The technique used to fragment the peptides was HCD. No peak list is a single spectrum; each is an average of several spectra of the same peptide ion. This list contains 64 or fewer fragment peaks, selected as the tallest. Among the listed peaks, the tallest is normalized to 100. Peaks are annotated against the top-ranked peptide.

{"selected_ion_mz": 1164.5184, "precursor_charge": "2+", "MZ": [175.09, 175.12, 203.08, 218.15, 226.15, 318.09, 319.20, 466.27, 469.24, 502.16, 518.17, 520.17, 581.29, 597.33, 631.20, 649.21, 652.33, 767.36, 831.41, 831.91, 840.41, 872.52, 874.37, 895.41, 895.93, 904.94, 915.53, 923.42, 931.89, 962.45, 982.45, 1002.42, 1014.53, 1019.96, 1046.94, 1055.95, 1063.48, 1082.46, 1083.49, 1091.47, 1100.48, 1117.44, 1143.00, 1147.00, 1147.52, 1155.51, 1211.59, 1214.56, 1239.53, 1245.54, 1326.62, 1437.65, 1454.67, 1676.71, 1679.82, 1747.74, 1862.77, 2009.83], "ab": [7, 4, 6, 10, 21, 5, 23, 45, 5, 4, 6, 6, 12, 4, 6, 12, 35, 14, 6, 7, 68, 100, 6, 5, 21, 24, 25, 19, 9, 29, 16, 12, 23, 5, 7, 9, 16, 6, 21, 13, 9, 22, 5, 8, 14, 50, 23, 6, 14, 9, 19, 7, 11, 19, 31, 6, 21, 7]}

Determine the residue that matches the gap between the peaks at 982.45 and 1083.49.
A difference of 101.04 is observed; it matches threonine (T), residue mass 101.05.

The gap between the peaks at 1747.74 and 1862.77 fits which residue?
The separation is 115.03, consistent with aspartate (D) at residue mass 115.03.

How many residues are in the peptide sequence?
It has 21 residues.

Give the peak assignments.
ion	m/z
a2	175.09
b2	203.08
y2	218.15
internal-PK	226.15
internal-SDD	318.09
y3	319.20
y4	466.27
internal-PKQD	469.24
b5-H2O	502.16
b5	520.17
y5	581.29
internal-PKQDK	597.33
b6-H2O	631.20
b6	649.21
y6	652.33
y7	767.36
y15-H2O++	831.41
y15-NH3++	831.91
y15++	840.41
b8	874.37
y8	895.41
y16-H2O++	895.93
y16++	904.94
b17++	931.89
y17++	962.45
y9	982.45
b9	1002.42
y18++	1019.96
b19-H2O++	1046.94
b19++	1055.95
y19++	1063.48
b20-H2O++	1082.46
y10	1083.49
b20++	1091.47
b10	1117.44
precursor-H2O++	1155.51
y11	1211.59
b11	1245.54
y12	1326.62
y13-NH3	1437.65
y13	1454.67
b15	1676.71
y15	1679.82
b16	1747.74
b17	1862.77
b18	2009.83

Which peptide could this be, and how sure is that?
AMSDDEPKQDKTSQDADFTAK
Certainty: 99%

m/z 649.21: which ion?
You are looking at b6 at m/z 649.21, which corresponds to the first 6 residues (AMSDDE), charge 1+.

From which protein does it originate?
Sec-independent protein translocase protein TatA (tatA, P69428), residues 42 to 62.

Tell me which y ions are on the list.
y2, y3, y4, y5, y6, y7, y8, y9, y10, y11, y12, y13, y15, y16, y17, y18 and y19.

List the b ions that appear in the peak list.
b2, b5, b6, b8, b9, b10, b11, b15, b16, b17, b18, b19 and b20.